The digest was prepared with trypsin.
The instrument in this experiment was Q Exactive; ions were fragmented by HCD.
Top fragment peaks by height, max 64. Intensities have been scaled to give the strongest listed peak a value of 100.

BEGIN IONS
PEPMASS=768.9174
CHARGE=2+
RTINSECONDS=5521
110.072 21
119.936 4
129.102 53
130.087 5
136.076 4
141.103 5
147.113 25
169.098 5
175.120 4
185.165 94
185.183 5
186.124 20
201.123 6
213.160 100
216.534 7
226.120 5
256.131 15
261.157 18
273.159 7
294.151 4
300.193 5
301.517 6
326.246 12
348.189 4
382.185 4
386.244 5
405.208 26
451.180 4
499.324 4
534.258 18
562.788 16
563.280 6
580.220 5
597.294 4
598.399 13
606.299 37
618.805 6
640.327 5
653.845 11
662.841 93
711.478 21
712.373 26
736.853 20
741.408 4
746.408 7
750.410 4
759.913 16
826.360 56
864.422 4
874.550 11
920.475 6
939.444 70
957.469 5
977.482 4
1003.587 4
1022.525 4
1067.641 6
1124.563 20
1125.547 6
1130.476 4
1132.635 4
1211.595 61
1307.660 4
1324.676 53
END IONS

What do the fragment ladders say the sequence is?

The 2+ precursor ion, m/z 768.9174, has neutral mass 1535.820 Da.

Beginning at water plus a proton (19.018), read the y ions from the C-terminus:
y1 147.113: +128.095 = K
y2 261.157: +114.044 = N
y3 348.189: +87.032 = S
y4 405.208: +57.019 = G
y5 534.258: +129.050 = E
y7 826.360: +292.102 = a gap that may be E + Y (this step gives no order)
y8 939.444: +113.084 = L/I
y9 1124.563: +185.119 = K(+57.02)
y10 1211.595: +87.032 = S
y11 1324.676: +113.081 = L/I
MH+ exceeds the last y ion by 212.15, corresponding to a gap that may be L/I + V (this step gives no order)

b series from the N-terminal end, starting value H+ (1.007):
b2 213.160: +212.153 = a gap that may be L/I + V (this step gives no order)
b3 326.246: +113.086 = L/I
b 598.399: +272.153 = an unresolved gap
b 711.478: +113.079 = L/I
b 874.550: +163.072 = Y
b 1003.587: +129.037 = E
b 1132.635: +129.048 = E

From these steps alone: <212.153>LSK[Carbamidomethyl]LYEEGSNK. I and L are not distinguished.

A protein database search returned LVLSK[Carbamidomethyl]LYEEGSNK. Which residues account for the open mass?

LV accounts for the 212.153 gap (calc. 212.152).
Calculated mass 1535.820 Da; observed 1535.820 Da.

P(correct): 0.90
Peak assignments:
213.16 b2
185.17 a2
662.84 y11(2+)
939.44 y8
1211.60 y10
826.36 y7
129.10 y1-H2O
1324.68 y11
606.30 y10(2+)
712.37 y12(2+)
405.21 y4
147.11 y1
711.48 b6
1124.56 y9
534.26 y5
261.16 y2
562.79 y9(2+)
759.91 precursor-H2O(2+)
598.40 b5
326.25 b3
653.85 y11-H2O(2+)
874.55 b7
273.16 int SK[Carbamidomethyl]
201.12 int LS
386.24 int LSK[Carbamidomethyl]
130.09 y1-NH3
300.19 int VLS
1132.64 b9
499.32 int LSK[Carbamidomethyl]L
1003.59 b8
136.08 immonium Y
597.29 y10-H2O(2+)
348.19 y3
1307.66 y11-NH3